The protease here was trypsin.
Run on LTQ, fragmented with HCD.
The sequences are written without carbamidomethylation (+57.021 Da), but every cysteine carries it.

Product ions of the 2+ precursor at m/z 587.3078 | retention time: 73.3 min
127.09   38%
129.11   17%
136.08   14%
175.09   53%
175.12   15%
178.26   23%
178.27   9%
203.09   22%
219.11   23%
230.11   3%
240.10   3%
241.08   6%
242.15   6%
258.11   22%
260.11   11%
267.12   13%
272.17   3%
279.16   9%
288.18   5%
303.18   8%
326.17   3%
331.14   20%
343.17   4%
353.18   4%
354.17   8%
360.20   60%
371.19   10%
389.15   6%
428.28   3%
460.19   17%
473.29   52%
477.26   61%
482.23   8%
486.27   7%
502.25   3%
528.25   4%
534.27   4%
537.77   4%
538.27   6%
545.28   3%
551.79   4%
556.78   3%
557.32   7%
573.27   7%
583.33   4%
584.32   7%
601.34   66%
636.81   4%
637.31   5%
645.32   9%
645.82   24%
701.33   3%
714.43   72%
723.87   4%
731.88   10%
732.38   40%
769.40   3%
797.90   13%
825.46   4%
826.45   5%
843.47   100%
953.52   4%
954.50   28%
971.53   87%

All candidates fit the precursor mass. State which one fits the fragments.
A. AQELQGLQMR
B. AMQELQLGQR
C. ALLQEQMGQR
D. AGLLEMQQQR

The answer is B. b and y ions matched: 3 for A, 15 for B, 4 for C and 4 for D.

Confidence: 99%
Fragment annotation: 175.09 = a2, 175.12 = y1, 203.09 = b2, 230.11 = int(QE-CO), 240.10 = int(QE-H2O), 242.15 = int(LQ), 258.11 = int(QE), 260.11 = int(MQ), 303.18 = y2, 331.14 = b3, 343.17 = y3-NH3, 353.18 = int(QEL-H2O), 360.20 = y3, 371.19 = int(QEL), 389.15 = int(MQE), 460.19 = b4, 473.29 = y4, 477.26 = y8-H2O 2+, 486.27 = y8 2+, 545.28 = a5, 551.79 = y9 2+, 573.27 = b5, 584.32 = y5-NH3, 601.34 = y5, 701.33 = b6, 714.43 = y6, 825.46 = y7-H2O, 826.45 = y7-NH3, 843.47 = y7, 953.52 = y8-H2O, 954.50 = y8-NH3, 971.53 = y8